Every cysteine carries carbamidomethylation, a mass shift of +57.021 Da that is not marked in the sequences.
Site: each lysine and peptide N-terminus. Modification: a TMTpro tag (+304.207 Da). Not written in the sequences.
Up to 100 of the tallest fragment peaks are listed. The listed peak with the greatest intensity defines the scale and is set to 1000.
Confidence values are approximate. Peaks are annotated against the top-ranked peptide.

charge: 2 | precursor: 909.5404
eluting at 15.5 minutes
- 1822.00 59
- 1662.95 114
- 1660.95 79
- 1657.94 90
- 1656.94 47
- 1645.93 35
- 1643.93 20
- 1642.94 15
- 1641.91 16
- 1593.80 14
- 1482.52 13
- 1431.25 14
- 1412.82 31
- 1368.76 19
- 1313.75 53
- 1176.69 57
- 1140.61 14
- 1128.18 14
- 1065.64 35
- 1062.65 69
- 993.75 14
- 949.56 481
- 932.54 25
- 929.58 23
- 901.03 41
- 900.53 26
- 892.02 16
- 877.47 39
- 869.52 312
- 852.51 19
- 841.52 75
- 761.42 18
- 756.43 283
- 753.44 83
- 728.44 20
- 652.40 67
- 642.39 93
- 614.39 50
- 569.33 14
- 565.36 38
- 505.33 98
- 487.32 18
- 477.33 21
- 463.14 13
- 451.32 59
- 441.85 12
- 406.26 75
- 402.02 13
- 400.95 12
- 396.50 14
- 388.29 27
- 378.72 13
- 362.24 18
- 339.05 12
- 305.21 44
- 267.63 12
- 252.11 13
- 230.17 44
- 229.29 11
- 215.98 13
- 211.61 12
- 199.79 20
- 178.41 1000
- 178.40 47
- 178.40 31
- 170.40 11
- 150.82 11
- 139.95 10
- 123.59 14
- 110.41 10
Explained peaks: 451.32 is y1 +K; 565.36 is y2 +N; 652.40 is y3 +S; 753.44 is y4 +T; 852.51 is y5 +V; 949.56 is y6 +P; 1062.65 is y7 +I; 1176.69 is y8 +N; 1313.75 is y9 +H; 1412.82 is y10 +V; 406.26 is b1 +T; 505.33 is b2 +V; 642.39 is b3 +H; 756.43 is b4 +N; 869.52 is b5 +I; 1065.64 is b7 +PV; 932.54 is y6-NH3; 487.32 is b2-H2O; 477.33 is a2; 614.39 is a3; 728.44 is a4; 841.52 is a5; 900.53 is precursor-H2O++; 901.03 is precursor-NH3++; 252.11 is HN internal; 305.21 is whole tag
ID: TVHNIPVTSNK (prob. 0.99)
Modifications: only the fixed ones
Organism: Homo sapiens

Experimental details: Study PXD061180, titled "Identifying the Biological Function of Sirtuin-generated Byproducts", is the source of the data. The material is from Homo sapiens. Sample details: strain: HCT116; material: cell lysate; extract: soluble fraction after 48-58 °C heat gradient; multiplexed treatments: water control, O-acetyl-ADP-ribose, ADP-ribose, nicotinamide, NAD, AMP (1 mM each). Peptides were generated by digestion with trypsin. MS instrument: Orbitrap Fusion Lumos | fragmentation: HCD.